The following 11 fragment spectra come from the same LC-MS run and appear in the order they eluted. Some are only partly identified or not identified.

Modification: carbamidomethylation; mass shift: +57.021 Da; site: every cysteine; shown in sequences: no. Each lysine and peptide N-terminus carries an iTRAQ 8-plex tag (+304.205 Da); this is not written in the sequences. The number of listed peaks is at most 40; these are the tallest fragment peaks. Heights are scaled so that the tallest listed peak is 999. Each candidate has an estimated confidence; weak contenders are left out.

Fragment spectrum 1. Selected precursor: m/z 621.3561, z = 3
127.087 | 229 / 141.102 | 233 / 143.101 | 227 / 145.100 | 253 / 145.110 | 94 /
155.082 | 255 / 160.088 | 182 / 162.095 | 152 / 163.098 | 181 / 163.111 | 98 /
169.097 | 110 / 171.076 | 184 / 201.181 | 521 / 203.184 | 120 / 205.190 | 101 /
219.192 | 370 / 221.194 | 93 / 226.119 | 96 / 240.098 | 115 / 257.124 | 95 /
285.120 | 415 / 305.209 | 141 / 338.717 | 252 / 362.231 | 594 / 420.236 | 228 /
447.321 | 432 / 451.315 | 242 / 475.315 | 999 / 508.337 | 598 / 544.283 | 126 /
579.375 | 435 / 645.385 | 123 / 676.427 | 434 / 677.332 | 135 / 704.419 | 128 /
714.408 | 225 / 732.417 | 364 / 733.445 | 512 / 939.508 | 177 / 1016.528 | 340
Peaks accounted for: 127.087 = internal GP-CO, 141.102 = internal PA-CO, 155.082 = internal GP, 169.097 = internal PA, 171.076 = internal P[+15.9949]G, 226.119 = internal GPA, 285.120 = internal P[+15.9949]GN, 305.209 = cleaved tag, 338.717 = y4++, 362.231 = b1, 447.321 = a2, 451.315 = y1, 475.315 = b2, 508.337 = y2, 579.375 = y3, 645.385 = b4, 676.427 = y4, 704.419 = a5, 714.408 = b5-H2O, 732.417 = b5, 733.445 = y5, 1016.528 = b8
Rank 1: GLP[+15.9949]GSP[+15.9949]GNIGPAGK (likely, 75%)

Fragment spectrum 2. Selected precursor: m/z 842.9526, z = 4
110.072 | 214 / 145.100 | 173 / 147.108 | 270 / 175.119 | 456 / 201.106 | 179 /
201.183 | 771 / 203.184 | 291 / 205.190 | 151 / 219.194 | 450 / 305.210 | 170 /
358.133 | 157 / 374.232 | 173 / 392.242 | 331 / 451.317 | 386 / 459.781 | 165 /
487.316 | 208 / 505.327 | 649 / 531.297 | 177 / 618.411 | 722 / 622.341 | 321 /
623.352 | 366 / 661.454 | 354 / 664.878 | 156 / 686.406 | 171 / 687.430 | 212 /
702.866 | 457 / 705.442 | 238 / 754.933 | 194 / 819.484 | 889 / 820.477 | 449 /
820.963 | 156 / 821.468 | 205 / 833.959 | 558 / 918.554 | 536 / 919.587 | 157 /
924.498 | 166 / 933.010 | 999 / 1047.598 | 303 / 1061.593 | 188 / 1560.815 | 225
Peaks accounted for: 110.072 = imm(H), 305.210 = cleaved tag, 358.133 = internal GDNA, 392.242 = b1, 451.317 = y1, 487.316 = b2-H2O, 505.327 = b2, 618.411 = b3, 622.341 = y13+++, 661.454 = y3, 686.406 = y9++, 687.430 = b4-H2O, 705.442 = b4, 754.933 = y10++, 819.484 = b5, 918.554 = b6, 924.498 = y13-NH3++, 933.010 = y13++, 1047.598 = b7
Rank 1: SLLSNVEGDNAVPMQHNNRPTQPLK picked at isotope +1 (near certain, 98%)

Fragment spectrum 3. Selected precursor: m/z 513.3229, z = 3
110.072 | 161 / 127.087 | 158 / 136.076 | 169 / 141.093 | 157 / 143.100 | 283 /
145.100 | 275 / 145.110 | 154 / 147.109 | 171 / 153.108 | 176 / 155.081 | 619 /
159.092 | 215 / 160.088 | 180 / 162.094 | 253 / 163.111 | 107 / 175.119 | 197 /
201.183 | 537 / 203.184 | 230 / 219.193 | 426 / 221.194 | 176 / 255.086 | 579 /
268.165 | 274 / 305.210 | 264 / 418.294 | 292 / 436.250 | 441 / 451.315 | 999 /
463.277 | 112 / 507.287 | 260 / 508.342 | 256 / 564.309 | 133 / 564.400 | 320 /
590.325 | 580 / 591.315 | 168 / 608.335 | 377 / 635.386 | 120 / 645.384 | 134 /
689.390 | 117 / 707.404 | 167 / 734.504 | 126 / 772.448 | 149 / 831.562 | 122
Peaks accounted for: 268.165 = internal PGL, 305.210 = cleaved tag, 436.250 = b1, 451.315 = y1, 507.287 = b2, 564.400 = y2, 590.325 = b3-H2O, 608.335 = b3, 689.390 = b4-H2O, 707.404 = b4, 734.504 = y4, 831.562 = y5
Rank 1: MATVPGLLK (near certain, 99%)

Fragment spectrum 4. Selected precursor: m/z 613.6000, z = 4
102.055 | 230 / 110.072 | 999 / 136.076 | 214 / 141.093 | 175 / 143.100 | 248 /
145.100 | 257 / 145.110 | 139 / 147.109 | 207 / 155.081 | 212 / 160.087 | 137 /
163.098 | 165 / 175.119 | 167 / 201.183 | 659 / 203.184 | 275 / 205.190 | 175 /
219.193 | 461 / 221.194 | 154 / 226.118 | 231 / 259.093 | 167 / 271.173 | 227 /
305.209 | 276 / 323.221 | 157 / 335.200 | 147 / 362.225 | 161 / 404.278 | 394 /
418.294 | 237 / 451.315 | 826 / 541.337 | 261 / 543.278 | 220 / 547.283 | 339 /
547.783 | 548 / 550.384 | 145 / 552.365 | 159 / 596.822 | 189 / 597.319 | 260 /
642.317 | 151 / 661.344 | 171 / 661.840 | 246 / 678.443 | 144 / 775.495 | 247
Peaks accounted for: 102.055 = imm(E), 110.072 = imm(H), 136.076 = imm(Y), 155.081 = internal PG, 226.118 = internal QP, 271.173 = b2++, 305.209 = cleaved tag, 335.200 = b3++, 404.278 = b1, 451.315 = y1, 541.337 = b2, 547.783 = b6++, 550.384 = y2, 597.319 = b7++, 661.840 = b8++, 678.443 = y4, 775.495 = y5
Rank 1: VHQYFN[+0.9840]VELIQPGAVK (toss-up, 40%); VHQYFNVELIQ[+0.9840]PGAVK (toss-up, 40%); VHQYFNVELIQPGAVK picked at isotope +1 (long shot, 10%)

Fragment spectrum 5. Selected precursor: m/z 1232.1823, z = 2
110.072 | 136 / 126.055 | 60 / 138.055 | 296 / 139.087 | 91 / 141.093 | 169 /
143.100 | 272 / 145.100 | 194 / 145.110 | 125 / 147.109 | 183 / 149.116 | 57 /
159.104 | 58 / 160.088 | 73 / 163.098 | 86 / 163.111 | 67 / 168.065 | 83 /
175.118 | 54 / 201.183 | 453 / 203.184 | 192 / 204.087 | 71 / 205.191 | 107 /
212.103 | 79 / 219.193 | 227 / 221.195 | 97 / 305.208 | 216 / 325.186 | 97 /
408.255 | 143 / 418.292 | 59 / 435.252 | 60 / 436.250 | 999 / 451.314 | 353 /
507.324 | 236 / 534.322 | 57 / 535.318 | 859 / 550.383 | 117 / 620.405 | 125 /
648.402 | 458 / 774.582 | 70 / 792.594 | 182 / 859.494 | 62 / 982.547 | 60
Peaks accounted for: 110.072 = imm(H), 212.103 = internal PN, 305.208 = cleaved tag, 325.186 = internal LPN, 408.255 = a1, 436.250 = b1, 451.314 = y1, 507.324 = a2, 535.318 = b2, 550.383 = y2, 620.405 = a3, 648.402 = b3, 859.494 = b5, 982.547 = y6
Rank 1: MVLPNLLEHETMAEVK picked at isotope +1 (very likely, 90%)

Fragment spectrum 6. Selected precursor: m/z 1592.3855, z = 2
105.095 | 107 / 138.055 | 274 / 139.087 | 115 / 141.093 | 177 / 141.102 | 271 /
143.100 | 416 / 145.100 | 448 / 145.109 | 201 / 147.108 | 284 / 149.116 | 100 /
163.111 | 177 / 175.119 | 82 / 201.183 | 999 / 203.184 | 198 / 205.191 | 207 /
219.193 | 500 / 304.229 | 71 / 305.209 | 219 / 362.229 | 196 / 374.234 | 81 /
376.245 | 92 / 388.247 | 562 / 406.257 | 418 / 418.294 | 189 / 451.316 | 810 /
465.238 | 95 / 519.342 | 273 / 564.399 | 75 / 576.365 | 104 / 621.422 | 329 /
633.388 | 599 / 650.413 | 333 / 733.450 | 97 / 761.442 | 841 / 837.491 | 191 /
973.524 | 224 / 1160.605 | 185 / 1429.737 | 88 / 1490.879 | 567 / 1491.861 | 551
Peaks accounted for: 305.209 = cleaved tag, 406.257 = b1, 451.316 = y1, 519.342 = b2, 564.399 = y2, 621.422 = y3, 633.388 = b3, 733.450 = a4, 761.442 = b4, 837.491 = y5, 973.524 = b6, 1429.737 = b10
Rank 1: TLNQPDSQLQLTTGNGLFLSEGLK picked at isotope +1 (likely, 80%); TLNQPDSQLQLTTGN[+0.9840]GLFLSEGLK (long shot, 10%)
A deamidated peptide is hard to tell from a heavier isotope of the unmodified one.

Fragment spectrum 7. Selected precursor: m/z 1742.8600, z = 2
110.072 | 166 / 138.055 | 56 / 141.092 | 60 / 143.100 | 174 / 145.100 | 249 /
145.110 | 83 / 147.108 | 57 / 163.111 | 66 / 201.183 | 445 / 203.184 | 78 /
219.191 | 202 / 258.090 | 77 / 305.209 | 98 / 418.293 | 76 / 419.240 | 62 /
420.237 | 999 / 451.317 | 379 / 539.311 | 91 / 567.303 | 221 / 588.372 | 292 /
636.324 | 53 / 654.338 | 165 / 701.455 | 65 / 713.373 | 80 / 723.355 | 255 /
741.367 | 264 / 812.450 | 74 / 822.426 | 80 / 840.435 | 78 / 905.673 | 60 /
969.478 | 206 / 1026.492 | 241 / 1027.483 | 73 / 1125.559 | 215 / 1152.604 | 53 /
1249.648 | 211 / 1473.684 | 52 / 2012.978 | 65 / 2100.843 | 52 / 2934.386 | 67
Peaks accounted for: 110.072 = imm(H), 258.090 = internal PC, 305.209 = cleaved tag, 420.237 = b1, 451.317 = y1, 539.311 = a2, 567.303 = b2, 588.372 = y2, 636.324 = b3-H2O, 654.338 = b3, 701.455 = y3, 713.373 = a4, 723.355 = b4-H2O, 741.367 = b4, 822.426 = b5-H2O, 840.435 = b5, 969.478 = b6, 1026.492 = b7, 1125.559 = b8, 1152.604 = y6, 1249.648 = y7
Rank 1: DFSSVEGVSMEPGTFNVFPCYQLHK picked at isotope +1 (very likely, 90%); DFSSVEGVSMEPGTFN[+0.9840]VFPCYQLHK (long shot, 10%)
A deamidated peptide is hard to tell from a heavier isotope of the unmodified one.

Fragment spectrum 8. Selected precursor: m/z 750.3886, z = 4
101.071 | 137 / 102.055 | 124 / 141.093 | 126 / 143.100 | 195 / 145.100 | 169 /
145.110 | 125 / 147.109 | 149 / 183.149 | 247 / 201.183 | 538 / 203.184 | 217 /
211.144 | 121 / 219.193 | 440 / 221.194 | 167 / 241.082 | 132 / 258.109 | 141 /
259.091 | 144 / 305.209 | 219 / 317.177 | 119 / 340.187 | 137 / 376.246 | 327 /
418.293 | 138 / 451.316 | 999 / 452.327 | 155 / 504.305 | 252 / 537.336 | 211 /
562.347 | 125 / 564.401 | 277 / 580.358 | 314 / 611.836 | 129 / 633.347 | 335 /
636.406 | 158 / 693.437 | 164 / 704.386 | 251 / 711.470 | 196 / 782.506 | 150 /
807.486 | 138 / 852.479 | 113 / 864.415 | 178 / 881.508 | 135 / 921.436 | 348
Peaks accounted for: 101.071 = imm(Q), 102.055 = imm(E), 305.209 = cleaved tag, 340.187 = internal PLE, 376.246 = b1, 451.316 = y1, 504.305 = b2, 562.347 = y2-H2O, 580.358 = y2, 633.347 = b3, 693.437 = y3, 704.386 = b4, 807.486 = y4, 864.415 = b5, 921.436 = b6
Rank 1: AQEACGPLEMDSALSVVQNLEK picked at isotope +1 (likely, 80%); AQEACGPLEMDSALSVVQ[+0.9840]NLEK (long shot, 10%)
A deamidated peptide is hard to tell from a heavier isotope of the unmodified one.

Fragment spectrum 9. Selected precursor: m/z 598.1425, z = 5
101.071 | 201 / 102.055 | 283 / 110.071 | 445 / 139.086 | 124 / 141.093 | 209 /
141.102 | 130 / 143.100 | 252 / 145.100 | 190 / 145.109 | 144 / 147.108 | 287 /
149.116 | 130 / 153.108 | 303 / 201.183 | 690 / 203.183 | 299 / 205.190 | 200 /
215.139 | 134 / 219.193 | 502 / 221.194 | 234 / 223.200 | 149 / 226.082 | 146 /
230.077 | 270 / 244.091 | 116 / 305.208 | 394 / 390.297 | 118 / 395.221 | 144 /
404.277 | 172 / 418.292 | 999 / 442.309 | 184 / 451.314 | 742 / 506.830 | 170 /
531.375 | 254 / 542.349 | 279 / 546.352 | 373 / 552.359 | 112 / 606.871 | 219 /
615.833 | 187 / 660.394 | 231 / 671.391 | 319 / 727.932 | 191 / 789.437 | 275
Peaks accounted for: 101.071 = imm(Q), 102.055 = imm(E), 305.208 = cleaved tag, 390.297 = a1, 418.292 = b1, 442.309 = y2++, 451.314 = y1, 506.830 = y3++, 542.349 = y4++, 546.352 = b2, 606.871 = y5++, 660.394 = b3, 671.391 = y6++, 727.932 = y7++, 789.437 = b4
Rank 1: LQNELDNVSTLLEEAEKK picked at isotope +1 (near certain, 98%)

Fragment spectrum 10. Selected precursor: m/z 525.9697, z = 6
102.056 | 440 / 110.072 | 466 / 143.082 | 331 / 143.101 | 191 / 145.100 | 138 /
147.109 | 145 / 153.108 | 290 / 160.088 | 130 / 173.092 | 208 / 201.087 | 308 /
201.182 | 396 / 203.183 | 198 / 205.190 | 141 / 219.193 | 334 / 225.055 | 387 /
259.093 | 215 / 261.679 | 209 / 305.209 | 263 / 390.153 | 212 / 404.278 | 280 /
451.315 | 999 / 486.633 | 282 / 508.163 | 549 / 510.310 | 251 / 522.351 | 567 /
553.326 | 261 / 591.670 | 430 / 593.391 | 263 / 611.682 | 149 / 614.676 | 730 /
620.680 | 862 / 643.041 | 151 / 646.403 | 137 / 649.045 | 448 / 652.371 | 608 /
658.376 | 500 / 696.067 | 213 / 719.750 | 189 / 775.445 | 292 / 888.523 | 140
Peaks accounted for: 102.056 = imm(E), 110.072 = imm(H), 143.082 = internal AA, 173.092 = internal AE-CO, 201.087 = internal AE, 259.093 = internal EE, 261.679 = y2++, 305.209 = cleaved tag, 404.278 = b1, 451.315 = y1, 486.633 = b7+++, 510.310 = b8+++, 522.351 = y2, 553.326 = b9+++, 591.670 = b10+++, 593.391 = y3, 620.680 = b11+++, 646.403 = b3, 658.376 = b12+++, 696.067 = b13+++, 719.750 = b14+++, 775.445 = b4, 888.523 = b5
Rank 1: VLEELHKAEDSLLAAEEAAAK picked at isotope +1 (near certain, 99%)

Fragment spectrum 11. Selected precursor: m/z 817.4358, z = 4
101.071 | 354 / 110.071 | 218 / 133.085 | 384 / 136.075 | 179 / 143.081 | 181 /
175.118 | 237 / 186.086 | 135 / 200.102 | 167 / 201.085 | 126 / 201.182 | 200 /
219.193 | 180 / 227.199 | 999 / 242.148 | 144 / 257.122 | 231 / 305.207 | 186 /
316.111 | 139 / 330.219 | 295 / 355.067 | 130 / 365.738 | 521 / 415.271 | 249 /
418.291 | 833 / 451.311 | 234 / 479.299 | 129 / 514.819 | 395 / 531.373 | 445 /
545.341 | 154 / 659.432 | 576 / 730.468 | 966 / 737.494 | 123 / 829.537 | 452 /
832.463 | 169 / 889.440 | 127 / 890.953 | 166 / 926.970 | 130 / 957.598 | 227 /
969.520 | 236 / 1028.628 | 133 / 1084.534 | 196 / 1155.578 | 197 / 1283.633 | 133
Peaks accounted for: 101.071 = imm(Q), 110.071 = imm(H), 143.081 = internal AA, 175.118 = y1, 186.086 = internal GQ, 200.102 = internal QA, 201.085 = internal AE, 242.148 = internal LQ, 257.122 = internal QQ, 305.207 = cleaved tag, 316.111 = internal AED, 418.291 = b1, 531.373 = b2, 545.341 = y5, 659.432 = b3, 730.468 = b4, 829.537 = b5, 832.463 = y7, 890.953 = y16++, 957.598 = b6, 969.520 = y8, 1028.628 = b7, 1084.534 = y9, 1155.578 = y10, 1283.633 = y11
Rank 1: ILQAVQAAEDAAGQALQQADHTWATVVR picked at isotope +1 (near certain, 98%)

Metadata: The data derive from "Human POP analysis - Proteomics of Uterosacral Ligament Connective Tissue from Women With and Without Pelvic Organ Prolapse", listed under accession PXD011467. This sample is of Homo sapiens origin. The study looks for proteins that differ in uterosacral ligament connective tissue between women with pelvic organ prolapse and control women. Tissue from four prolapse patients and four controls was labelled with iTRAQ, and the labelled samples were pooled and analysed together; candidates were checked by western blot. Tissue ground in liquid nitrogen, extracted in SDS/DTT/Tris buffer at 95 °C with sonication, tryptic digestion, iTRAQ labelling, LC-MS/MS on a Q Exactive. Experimental condition: material: uterosacral ligament connective tissue. The protein sample was treated with trypsin for digestion. Measured on Q Exactive.